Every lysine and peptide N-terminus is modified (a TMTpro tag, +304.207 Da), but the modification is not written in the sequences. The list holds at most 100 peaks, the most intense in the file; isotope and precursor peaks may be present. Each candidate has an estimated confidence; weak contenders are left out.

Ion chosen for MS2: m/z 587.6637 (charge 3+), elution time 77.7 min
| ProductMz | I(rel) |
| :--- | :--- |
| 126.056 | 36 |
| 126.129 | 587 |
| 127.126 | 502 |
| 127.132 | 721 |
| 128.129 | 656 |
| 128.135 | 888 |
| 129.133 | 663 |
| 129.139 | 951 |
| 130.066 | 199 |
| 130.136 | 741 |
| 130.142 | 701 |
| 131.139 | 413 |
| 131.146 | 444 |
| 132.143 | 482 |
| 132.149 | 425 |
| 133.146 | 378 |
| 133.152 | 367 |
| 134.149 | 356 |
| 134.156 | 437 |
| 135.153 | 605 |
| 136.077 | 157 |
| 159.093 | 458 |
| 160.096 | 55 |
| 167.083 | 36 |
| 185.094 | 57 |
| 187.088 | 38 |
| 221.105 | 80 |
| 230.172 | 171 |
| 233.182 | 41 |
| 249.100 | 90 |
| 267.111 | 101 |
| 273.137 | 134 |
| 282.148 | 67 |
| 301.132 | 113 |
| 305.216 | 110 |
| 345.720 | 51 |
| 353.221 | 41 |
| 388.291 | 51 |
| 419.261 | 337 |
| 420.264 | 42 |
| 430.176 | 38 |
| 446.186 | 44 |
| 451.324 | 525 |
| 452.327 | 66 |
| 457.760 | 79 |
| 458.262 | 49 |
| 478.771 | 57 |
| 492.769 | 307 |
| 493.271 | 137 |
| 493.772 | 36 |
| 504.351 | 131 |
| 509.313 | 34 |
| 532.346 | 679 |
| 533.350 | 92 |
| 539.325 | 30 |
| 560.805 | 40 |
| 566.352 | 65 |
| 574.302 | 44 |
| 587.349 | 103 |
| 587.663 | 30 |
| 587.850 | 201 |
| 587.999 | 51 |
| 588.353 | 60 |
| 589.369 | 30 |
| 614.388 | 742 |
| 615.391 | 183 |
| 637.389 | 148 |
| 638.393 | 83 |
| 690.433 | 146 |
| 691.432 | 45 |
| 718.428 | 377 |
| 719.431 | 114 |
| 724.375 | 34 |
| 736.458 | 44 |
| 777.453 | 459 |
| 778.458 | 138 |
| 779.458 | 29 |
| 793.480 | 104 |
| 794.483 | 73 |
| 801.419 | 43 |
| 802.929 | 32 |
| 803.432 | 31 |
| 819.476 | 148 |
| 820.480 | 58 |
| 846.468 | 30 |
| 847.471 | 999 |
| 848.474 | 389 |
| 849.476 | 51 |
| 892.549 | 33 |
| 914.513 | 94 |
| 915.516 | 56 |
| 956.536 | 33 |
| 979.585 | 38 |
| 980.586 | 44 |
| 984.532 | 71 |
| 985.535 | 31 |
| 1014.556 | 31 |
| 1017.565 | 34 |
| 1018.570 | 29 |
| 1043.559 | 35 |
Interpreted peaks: 451.32 y1; 614.39 y2; 777.45 y3; 914.51 y4; 457.76 y4^2; 1043.56 y5; 419.26 b1; 532.35 b2; 718.43 b3; 847.47 b4; 984.53 b5; 492.77 b5^2; 574.30 b6^2; 504.35 a2; 690.43 a3; 819.48 a4; 956.54 a5; 587.66 prec^3; 249.10 int EH-H2O; 267.11 int EH; 273.14 int HY-CO; 301.13 int HY; 430.18 int EHY; 136.08 immonium Y; 159.09 immonium W; 305.22 whole tag; 126.13 reporter ion; 127.13 reporter ion; 127.13 reporter ion; 128.13 reporter ion; 128.14 reporter ion; 129.13 reporter ion; 129.14 reporter ion; 130.14 reporter ion; 130.14 reporter ion; 131.14 reporter ion; 131.15 reporter ion; 132.14 reporter ion; 132.15 reporter ion; 133.15 reporter ion; 133.15 reporter ion; 134.15 reporter ion; 134.16 reporter ion; 135.15 reporter ion; 160.10 immonium W M+1; 420.26 b1 M+1; 452.33 y1 M+1; 458.26 y4^2 M+1; 493.27 b5^2 M+1; 493.77 b5^2 M+2; 533.35 b2 M+1; 588.00 prec^3 M+1; 615.39 y2 M+1; 691.43 a3 M+1; 719.43 b3 M+1; 778.46 y3 M+1; 779.46 y3 M+2; 820.48 a4 M+1; 848.47 b4 M+1; 849.48 b4 M+2; 915.52 y4 M+1; 985.54 b5 M+1
Best match: NLWEHYYK (99%)
Chemical formula: C72[13C]14H123N15[15N]4O20
Mass error: +8.5 ppm
Intensity explained: 89%
Backbone bonds with an ion: 7 of 7
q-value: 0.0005
Source protein: ADP-ribosylation factor-like protein 6 (Arl6, O88848)
Species: Mus musculus
Measured neutral mass: 1759.969 Da

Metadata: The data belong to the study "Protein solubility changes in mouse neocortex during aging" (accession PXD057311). Biological source: Mus musculus. The study examines how protein solubility changes in mouse neocortex during aging, profiling the insoluble proteome (insolubilome) as a readout of proteostasis. Neocortex tissue fractions from mice of different ages were labelled with 18-plex TMT, pooled and fractionated, so every run contains all conditions. Neocortex tissue fractions run on short gels, in-gel trypsin digestion, TMT 18-plex labelling, pooling, basic pH reverse phase fractionation, nano C18 LC-MS/MS (90 min gradient) in data-dependent HCD mode on an Orbitrap. Recorded for this sample: run type: fraction series; material: neocortex; fraction: basic pH fraction 20. The digest was prepared with trypsin. The mass spectrometer used was Orbitrap Exploris 480, with HCD as the fragmentation method.